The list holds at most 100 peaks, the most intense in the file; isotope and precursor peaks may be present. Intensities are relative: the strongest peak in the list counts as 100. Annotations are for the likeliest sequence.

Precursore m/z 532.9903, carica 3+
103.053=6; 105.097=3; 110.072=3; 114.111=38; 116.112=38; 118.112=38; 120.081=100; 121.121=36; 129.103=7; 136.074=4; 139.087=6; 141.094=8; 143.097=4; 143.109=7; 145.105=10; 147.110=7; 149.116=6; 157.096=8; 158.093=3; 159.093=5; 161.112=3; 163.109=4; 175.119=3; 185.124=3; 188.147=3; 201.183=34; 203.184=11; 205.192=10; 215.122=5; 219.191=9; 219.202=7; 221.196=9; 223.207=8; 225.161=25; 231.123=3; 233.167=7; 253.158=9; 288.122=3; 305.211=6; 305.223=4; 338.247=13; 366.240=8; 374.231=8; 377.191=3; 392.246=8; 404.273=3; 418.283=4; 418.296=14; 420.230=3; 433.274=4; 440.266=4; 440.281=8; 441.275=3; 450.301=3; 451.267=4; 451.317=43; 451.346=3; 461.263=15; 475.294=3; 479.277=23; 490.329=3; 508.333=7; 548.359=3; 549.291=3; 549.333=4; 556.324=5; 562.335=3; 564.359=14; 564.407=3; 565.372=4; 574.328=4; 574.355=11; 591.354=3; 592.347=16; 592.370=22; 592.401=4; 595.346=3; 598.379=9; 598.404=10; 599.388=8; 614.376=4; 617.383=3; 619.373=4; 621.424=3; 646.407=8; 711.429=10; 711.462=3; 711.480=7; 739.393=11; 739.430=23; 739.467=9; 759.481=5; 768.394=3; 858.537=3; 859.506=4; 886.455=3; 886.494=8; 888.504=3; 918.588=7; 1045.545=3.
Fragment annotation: 451.32 -> y1 +K(itraq8), 598.38 -> y2 +F, 711.46 -> y3 +L, 858.54 -> y4 +F, 392.25 -> b1 +(itraq8)-S, 479.28 -> b2 +S, 592.37 -> b3 +L, 739.43 -> b4 +F, 886.49 -> b5 +F, 461.26 -> b2-H2O, 574.36 -> b3-H2O, 564.36 -> a3, 305.21 -> whole tag, 114.11 -> reporter ion, 116.11 -> reporter ion, 118.11 -> reporter ion, 121.12 -> reporter ion
Proposed peptide: (itraq8)-SSLFFLFK(itraq8)
ID confidence: 99%
Molecular formula: C65[13C]14H121N15[15N]2O17
Calculated mass: 1595.9537 Da
Error: -2.9 ppm
Cleavages seen: 7 of 7
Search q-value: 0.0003
From protein: Armadillo repeat-containing domain-containing protein (ARMCX1, A0ABI7YBJ7)
Precursor neutral mass: 1595.949 Da

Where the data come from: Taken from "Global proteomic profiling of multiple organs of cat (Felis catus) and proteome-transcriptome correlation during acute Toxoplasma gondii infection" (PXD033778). The sample originates from Felis catus. Recorded for this sample: time: 7 days post-infection. Enzyme: trypsin. Data acquired on TripleTOF 5600.